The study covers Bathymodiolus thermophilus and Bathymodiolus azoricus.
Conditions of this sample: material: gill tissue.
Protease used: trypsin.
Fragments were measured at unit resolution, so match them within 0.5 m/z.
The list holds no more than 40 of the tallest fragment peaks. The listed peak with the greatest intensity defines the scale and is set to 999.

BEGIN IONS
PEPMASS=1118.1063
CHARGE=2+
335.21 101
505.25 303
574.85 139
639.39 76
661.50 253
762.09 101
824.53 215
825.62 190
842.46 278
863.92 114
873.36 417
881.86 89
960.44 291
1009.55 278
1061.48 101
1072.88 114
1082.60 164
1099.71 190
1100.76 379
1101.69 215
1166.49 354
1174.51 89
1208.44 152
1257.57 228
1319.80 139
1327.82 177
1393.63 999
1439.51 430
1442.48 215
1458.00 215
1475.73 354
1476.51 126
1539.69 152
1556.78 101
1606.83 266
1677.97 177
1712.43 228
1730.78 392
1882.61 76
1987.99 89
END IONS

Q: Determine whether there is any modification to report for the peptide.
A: Negative.

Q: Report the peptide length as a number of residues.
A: The peptide is 24 residues long.

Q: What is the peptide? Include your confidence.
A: GGTATAVANVGQFTSIVGVAVSTK - 99%

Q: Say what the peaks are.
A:
335.21 → y3
505.25 → y5
661.50 → y7
824.53 → b10-H2O
842.46 → b10
873.36 → y9
960.44 → y10
1009.55 → b12-H2O
1061.48 → y11
1174.51 → b13
1208.44 → y12
1257.57 → b14-H2O
1319.80 → y13-NH3
1393.63 → y14
1475.73 → b16
1556.78 → b17-H2O
1606.83 → y16
1677.97 → y17
1730.78 → b19
1882.61 → b21-H2O
1987.99 → b22